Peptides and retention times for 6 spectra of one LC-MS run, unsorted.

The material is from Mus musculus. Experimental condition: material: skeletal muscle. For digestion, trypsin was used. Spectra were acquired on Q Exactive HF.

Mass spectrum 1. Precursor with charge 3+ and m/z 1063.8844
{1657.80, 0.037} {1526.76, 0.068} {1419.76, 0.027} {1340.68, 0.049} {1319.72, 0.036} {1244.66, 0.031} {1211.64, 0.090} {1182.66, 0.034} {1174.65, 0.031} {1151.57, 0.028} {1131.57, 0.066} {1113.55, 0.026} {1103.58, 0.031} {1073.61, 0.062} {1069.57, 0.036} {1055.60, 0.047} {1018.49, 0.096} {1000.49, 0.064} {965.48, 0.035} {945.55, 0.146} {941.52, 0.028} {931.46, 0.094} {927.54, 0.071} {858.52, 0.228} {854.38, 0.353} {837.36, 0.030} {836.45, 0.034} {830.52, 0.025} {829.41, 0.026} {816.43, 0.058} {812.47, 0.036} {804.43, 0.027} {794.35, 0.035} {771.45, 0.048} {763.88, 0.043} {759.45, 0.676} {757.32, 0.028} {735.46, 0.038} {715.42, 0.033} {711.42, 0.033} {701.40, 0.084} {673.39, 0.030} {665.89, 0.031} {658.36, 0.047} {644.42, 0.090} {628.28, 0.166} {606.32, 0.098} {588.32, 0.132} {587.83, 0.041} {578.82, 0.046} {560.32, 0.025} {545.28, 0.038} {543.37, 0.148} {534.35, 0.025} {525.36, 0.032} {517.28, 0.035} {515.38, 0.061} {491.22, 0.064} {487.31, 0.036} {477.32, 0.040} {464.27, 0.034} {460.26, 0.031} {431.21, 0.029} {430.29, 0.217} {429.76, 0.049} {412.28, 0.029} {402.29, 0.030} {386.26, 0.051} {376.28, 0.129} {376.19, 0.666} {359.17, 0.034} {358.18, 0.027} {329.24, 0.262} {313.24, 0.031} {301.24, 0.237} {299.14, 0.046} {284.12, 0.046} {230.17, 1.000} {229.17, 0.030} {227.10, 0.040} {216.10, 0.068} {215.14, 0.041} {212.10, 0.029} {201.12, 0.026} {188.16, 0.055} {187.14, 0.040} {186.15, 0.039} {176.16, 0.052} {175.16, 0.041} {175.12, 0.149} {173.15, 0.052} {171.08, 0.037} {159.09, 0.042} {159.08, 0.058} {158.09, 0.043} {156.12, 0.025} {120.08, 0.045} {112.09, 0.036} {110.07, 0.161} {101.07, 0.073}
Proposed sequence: [+229.1629]-VTLTDVSQTSASLMWEK[+229.1629]PEHDGGSR - very strong, 99%
Fragment matches:
mz,ion
101.07,immonium Q
110.07,immonium H
112.09,immonium R-NH3
158.09,y1-NH3
159.08,int. SA
159.09,immonium W
175.12,y1
187.14,int. TL-CO
201.12,int. SL
215.14,int. TL
216.10,int. SQ
227.10,int. PE
230.17,cleaved tag
301.24,a1
329.24,b1
358.18,y4-H2O
359.17,y4-NH3
376.19,y4
402.29,a2
412.28,b2-H2O
430.29,b2
431.21,int. LMW
487.31,int. EK[+229.1629]
491.22,y5
515.38,a3
525.36,b3-H2O
543.37,b3
606.32,y9++
628.28,y6
644.42,b4
673.39,int. WEK[+229.1629]
757.32,y7
759.45,b5
763.88,y11++
804.43,int. MWEK[+229.1629]
829.41,y12++
830.52,a6
837.36,y8-NH3
854.38,y8
858.52,b6
927.54,b7-H2O
945.55,b7
1055.60,b8-H2O
1073.61,b8
1174.65,b9
1211.64,y9
1244.66,b10-NH3
1340.68,y10
1419.76,b12
1526.76,y11
1657.80,y12
Eluted at 67.9 min

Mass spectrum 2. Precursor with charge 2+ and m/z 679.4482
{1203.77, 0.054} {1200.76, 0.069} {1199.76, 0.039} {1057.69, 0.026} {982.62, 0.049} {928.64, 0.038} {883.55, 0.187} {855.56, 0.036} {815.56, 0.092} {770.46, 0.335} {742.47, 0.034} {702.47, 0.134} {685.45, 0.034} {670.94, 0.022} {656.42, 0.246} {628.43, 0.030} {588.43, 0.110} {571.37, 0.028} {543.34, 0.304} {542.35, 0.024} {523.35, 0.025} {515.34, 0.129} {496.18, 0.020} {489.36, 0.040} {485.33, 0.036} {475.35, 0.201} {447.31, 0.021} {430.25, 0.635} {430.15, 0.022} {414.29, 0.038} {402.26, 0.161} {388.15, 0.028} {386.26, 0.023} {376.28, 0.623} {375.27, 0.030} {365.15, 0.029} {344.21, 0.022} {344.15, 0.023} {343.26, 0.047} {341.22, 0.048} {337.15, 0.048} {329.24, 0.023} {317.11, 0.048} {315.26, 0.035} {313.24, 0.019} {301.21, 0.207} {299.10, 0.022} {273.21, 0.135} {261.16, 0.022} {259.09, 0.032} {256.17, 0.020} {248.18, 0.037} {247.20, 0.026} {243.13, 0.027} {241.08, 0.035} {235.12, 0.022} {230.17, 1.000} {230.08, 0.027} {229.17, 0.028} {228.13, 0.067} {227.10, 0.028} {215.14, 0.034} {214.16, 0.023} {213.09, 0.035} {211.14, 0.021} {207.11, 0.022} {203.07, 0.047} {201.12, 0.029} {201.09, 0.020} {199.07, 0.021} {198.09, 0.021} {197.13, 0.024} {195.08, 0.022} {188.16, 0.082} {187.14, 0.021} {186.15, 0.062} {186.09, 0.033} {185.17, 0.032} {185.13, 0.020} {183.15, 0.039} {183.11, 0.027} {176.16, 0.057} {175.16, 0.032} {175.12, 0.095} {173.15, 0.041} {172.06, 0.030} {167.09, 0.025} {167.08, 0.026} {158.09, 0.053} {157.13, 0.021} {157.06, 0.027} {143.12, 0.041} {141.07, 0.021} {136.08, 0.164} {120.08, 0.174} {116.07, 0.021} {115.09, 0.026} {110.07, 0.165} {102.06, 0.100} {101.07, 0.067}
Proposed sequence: [+229.1629]-AEILNLVK[+229.1629] - very strong, 99%
Fragment matches:
mz,ion
102.06,immonium E
215.14,int. EI-CO
228.13,int. LN
230.17,cleaved tag
243.13,int. EI
273.21,a1
301.21,b1
341.22,int. ILN
376.28,y1
402.26,a2
430.25,b2
475.35,y2
515.34,a3
543.34,b3
588.43,y3
628.43,a4
656.42,b4
670.94,p-NH3++
685.45,y4-NH3
702.47,y4
742.47,a5
770.46,b5
815.56,y5
855.56,a6
883.55,b6
928.64,y6
982.62,b7
1057.69,y7
Eluted at 74.7 min

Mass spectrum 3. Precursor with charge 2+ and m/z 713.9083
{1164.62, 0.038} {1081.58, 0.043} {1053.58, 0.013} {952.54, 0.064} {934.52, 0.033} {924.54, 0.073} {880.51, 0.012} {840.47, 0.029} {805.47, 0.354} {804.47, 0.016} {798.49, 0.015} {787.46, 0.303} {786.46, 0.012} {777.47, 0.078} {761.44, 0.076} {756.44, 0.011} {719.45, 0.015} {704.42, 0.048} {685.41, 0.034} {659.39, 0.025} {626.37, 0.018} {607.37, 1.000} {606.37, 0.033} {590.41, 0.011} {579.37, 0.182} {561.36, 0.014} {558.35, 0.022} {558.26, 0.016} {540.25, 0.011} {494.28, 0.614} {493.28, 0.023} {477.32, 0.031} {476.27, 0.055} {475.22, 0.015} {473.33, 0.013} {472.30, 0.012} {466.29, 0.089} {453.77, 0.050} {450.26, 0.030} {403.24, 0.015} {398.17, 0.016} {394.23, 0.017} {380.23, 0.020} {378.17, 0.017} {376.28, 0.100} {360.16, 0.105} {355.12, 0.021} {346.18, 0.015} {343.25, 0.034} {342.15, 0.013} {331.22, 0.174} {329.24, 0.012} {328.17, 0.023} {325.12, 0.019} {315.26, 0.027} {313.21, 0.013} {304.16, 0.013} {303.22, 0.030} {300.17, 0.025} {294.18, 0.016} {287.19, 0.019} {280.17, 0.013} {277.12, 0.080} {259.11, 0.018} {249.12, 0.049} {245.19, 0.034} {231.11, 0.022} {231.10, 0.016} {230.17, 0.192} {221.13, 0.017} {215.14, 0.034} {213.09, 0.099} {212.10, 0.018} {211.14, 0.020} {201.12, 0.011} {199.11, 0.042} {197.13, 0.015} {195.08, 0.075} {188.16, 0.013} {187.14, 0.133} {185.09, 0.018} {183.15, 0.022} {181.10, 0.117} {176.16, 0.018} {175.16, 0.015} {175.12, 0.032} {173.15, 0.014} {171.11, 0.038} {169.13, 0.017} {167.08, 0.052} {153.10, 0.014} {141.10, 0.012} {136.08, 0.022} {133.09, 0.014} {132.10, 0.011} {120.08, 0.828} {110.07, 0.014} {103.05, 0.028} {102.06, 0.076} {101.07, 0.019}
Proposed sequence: [+229.1629]-TYLPTFETII - very strong, 99%
Fragment matches:
mz,ion
102.06,immonium E
120.08,immonium F
132.10,y1
136.08,immonium Y
171.11,int. PT-CO
181.10,int. PT-H2O
183.15,int. LP-CO
187.14,int. TI-CO
197.13,int. TI-H2O
199.11,int. PT
211.14,int. LP
213.09,int. ET-H2O
215.14,int. TI
221.13,int. TF-CO
230.17,cleaved tag
231.10,int. ET
231.11,int. TF-H2O
245.19,y2
249.12,int. TF
259.11,int. FE-H2O
277.12,int. FE
303.22,a1
328.17,int. PTF-H2O
331.22,b1
346.18,int. PTF
360.16,int. TFE-H2O
378.17,int. TFE
466.29,a2
475.22,int. PTFE
476.27,b2-H2O
494.28,b2
579.37,a3
607.37,b3
704.42,b4
777.47,a5
787.46,b5-H2O
805.47,b5
924.54,a6
934.52,b6-H2O
952.54,b6
1053.58,a7
1081.58,b7
1164.62,b8-H2O
Eluted at 93.1 min

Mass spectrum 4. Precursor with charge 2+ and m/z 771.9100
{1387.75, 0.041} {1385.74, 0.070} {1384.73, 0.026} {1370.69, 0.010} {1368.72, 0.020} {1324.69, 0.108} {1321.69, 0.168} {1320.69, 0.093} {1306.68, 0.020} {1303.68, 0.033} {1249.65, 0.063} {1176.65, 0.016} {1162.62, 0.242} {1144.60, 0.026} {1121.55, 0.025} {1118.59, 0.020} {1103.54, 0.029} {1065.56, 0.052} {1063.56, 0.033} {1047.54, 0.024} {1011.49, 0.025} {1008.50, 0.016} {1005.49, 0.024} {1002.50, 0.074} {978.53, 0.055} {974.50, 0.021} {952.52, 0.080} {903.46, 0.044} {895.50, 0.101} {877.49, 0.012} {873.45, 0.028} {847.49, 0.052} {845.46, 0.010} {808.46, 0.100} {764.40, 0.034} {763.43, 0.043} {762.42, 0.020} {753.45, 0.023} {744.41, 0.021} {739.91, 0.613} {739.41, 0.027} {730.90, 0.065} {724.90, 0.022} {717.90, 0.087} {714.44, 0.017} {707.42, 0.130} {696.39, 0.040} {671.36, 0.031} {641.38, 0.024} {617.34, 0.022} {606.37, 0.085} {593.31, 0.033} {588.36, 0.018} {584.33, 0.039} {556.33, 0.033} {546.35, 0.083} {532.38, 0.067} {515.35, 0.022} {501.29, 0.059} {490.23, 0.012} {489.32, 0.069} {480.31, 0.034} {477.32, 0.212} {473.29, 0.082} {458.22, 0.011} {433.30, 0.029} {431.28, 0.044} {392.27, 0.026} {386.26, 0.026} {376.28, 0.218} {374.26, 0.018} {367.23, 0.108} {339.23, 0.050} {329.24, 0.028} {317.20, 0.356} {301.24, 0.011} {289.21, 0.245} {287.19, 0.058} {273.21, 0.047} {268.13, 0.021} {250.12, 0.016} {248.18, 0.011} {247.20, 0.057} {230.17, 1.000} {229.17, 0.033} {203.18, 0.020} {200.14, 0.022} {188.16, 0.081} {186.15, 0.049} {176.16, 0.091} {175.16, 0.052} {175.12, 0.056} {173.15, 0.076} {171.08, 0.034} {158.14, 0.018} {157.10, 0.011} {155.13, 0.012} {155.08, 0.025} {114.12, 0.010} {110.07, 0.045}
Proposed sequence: [+229.1629]-SPSM[+15.9949]STTETK[+229.1629] - very strong, 99%
Fragment matches:
mz,ion
230.17,cleaved tag
289.21,a1
317.20,b1
376.28,y1
386.26,a2
473.29,a3
477.32,y2
501.29,b3
584.33,b4-CH4SO
588.36,y3-H2O
606.37,y3
671.36,b5-CH4SO
707.42,y4
739.91,p-CH4SO++
808.46,y5
873.45,b7-CH4SO
877.49,y6-H2O
895.50,y6
978.53,y7-CH4SO
1002.50,b8-CH4SO
1065.56,y8-CH4SO
1103.54,b9-CH4SO
1162.62,y9-CH4SO
Eluted at 22.8 min

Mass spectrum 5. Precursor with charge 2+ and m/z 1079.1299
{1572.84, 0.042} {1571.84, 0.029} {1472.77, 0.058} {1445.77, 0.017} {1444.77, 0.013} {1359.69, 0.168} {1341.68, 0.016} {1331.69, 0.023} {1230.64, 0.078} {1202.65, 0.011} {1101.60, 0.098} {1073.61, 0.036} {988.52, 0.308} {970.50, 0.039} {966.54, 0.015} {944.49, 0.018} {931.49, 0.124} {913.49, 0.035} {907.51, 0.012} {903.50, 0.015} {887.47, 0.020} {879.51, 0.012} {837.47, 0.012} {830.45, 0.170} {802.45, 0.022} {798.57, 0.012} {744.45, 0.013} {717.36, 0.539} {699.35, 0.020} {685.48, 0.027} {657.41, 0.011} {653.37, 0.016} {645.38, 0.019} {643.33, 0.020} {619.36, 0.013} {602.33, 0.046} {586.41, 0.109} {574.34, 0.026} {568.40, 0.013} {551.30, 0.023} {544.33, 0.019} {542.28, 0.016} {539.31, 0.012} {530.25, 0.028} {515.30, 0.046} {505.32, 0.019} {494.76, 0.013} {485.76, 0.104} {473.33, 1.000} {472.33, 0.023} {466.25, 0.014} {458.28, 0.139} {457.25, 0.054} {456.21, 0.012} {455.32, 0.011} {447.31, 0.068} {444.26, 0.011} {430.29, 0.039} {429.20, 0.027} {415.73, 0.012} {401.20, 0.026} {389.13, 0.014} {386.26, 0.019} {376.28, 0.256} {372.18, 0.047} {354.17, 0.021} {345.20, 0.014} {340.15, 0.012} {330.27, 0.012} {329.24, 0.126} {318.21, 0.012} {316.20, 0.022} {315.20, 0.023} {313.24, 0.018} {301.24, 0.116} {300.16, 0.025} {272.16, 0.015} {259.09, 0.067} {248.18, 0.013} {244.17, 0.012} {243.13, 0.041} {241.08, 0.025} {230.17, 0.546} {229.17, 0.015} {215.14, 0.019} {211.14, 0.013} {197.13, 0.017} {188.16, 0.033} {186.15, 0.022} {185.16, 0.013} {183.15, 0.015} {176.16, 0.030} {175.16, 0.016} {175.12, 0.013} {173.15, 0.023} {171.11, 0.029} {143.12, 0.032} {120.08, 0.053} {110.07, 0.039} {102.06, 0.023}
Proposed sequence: [+229.1629]-VEGSDITGIEEIVIPK[+229.1629] - very strong, 99%
Fragment matches:
mz,ion
102.06,immonium E
143.12,int. GI-CO
171.11,int. GI
183.15,int. IP-CO
197.13,int. IT-H2O
211.14,int. IP
215.14,int. IT
230.17,cleaved tag
241.08,int. EE-H2O
243.13,int. IE
259.09,int. EE
272.16,int. ITG
300.16,int. GIE
301.24,a1
329.24,b1
354.17,int. IEE-H2O
372.18,int. IEE
376.28,y1
389.13,int. EGSD
401.20,int. TGIE
429.20,int. GIEE
430.29,a2
455.32,y2-H2O
458.28,b2
473.33,y2
515.30,b3
568.40,y3-H2O
574.34,a4
586.41,y3
602.33,b4
685.48,y4
699.35,b5-H2O
717.36,b5
798.57,y5
802.45,a6
830.45,b6
903.50,a7
913.49,b7-H2O
931.49,b7
970.50,b8-H2O
988.52,b8
1073.61,a9
1101.60,b9
1202.65,a10
1230.64,b10
1331.69,a11
1341.68,b11-H2O
1359.69,b11
1444.77,a12
1445.77,a12 iso1
1472.77,b12
1571.84,b13
1572.84,b13 iso1
Eluted at 85.3 min

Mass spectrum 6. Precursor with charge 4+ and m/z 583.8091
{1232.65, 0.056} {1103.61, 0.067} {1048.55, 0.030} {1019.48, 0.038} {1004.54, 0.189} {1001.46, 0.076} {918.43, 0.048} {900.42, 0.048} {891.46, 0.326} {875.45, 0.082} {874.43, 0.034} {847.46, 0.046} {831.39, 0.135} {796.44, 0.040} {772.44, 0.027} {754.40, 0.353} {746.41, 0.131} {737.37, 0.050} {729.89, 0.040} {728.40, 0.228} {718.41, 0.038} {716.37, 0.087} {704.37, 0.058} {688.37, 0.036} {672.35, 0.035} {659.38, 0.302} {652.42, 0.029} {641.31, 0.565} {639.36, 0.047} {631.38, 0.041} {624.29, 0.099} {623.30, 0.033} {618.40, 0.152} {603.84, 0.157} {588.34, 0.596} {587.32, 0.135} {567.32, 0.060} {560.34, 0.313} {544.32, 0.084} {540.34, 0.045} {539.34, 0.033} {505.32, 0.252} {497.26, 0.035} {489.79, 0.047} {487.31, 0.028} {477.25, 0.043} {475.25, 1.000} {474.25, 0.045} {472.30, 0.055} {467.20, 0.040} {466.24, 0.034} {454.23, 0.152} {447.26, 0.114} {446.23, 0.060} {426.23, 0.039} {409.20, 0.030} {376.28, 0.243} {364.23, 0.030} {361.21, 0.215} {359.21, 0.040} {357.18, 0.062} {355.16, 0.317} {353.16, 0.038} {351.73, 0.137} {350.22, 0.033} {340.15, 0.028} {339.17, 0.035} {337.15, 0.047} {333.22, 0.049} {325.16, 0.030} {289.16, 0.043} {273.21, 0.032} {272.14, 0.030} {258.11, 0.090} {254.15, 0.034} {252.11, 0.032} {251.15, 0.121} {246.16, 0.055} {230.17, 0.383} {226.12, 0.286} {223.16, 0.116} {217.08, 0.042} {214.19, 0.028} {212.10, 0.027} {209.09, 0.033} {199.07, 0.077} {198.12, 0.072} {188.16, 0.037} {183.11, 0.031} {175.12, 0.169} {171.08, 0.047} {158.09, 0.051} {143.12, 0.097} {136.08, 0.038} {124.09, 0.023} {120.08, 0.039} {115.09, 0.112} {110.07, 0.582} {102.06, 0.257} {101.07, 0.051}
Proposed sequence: [+229.1629]-MNLASEPQEVLHIGSAHNR - very strong, 99%
Fragment matches:
mz,ion
101.07,immonium Q
102.06,immonium E
110.07,immonium H
158.09,y1-NH3
175.12,y1
198.12,int. PQ-CO
199.07,int. SE-H2O
217.08,int. SE
223.16,int. LH-CO
226.12,int. PQ
230.17,cleaved tag
251.15,int. LH
252.11,int. HN
258.11,int. QE
272.14,y2-NH3
289.16,y2
333.22,a1
337.15,int. EPQ-H2O
339.17,int. QEV-H2O
350.22,int. VLH
353.16,int. GSAH
355.16,int. EPQ
357.18,int. QEV
361.21,b1
364.23,int. LHI
409.20,y3-NH3
446.23,y8++
447.26,a2
454.23,int. PQEV
475.25,b2
497.26,y4
560.34,a3
567.32,int. PQEVL
588.34,b3
623.30,y6-H2O
624.29,y6-NH3
631.38,a4
641.31,y6
659.38,b4
672.35,y12-NH3++
718.41,a5
728.40,b5-H2O
737.37,y7-NH3
746.41,b5
754.40,y7
847.46,a6
874.43,y8-NH3
875.45,b6
891.46,y8
1004.54,y9
1103.61,y10
1232.65,y11
Eluted at 54.8 min